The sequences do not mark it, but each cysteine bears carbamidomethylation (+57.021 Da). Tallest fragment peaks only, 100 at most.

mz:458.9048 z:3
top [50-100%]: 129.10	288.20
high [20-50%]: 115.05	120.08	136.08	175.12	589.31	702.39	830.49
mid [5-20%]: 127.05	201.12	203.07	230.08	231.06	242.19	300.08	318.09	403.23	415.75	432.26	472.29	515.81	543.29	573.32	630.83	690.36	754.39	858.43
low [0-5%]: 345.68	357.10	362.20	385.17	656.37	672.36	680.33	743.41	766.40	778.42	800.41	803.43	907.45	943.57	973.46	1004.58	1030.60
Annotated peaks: 115.05 b2, 175.12 y1, 201.12 internal-SL, 203.07 internal-DS, 230.08 b3, 231.06 internal-DD, 242.19 internal-LK, 288.20 y2, 300.08 internal-DDS-H2O, 318.09 internal-DDS, 403.23 y3, 415.75 y6²⁺, 472.29 y7²⁺, 515.81 y8²⁺, 543.29 internal-KLWD, 573.32 y9²⁺, 589.31 y4, 630.83 y10²⁺, 702.39 y5, 830.49 y6, 943.57 y7, 1030.60 y8
What it could be:
1. GGDDSLKLWDIR (high)
Elemental formula: C60H95N17O20; Calculated mass: 1373.6939 Da; Precursor mass error: -1.0 ppm; Intensity explained: 62%; Bond coverage: 10 of 11; From protein: WD repeat-containing protein 70 (WDR70, Q9NW82); Residues: 397-408; Neutral mass: 1373.693 Da; Stretches of unproven order: none

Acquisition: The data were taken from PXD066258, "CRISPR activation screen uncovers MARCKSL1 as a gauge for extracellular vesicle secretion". Sample: Homo sapiens. Protein cleavage by trypsin. Frag. method: HCD.